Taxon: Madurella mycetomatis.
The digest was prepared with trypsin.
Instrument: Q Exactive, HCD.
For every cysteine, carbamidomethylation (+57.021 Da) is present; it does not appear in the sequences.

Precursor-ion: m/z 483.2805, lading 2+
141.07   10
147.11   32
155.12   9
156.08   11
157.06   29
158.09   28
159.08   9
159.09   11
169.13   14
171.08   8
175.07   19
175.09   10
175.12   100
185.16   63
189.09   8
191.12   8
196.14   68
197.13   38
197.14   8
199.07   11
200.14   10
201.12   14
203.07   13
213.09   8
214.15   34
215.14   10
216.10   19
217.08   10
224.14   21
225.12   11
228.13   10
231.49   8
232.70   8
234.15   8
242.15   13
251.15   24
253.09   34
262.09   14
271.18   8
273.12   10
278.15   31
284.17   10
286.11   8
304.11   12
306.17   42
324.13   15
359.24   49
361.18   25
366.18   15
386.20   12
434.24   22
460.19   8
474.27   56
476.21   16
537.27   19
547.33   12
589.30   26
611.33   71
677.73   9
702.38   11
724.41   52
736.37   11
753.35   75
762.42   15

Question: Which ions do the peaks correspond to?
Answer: 175.12: y1 | 611.33: y5 | 474.27: y4 | 724.41: y6 | 359.24: y3 | 306.17: y5++ | 214.15: a2 | 158.09: y1-NH3 | 589.30: b5-H2O | 224.14: b2-H2O | 324.13: int(HDA) | 366.18: int(LHD) | 242.15: b2 | 225.12: b2-NH3 | 271.18: y2-NH3

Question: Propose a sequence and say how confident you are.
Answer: QLLHDALR
Est. probability: 0.99

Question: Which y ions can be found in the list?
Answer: y1, y3, y4, y5 and y6.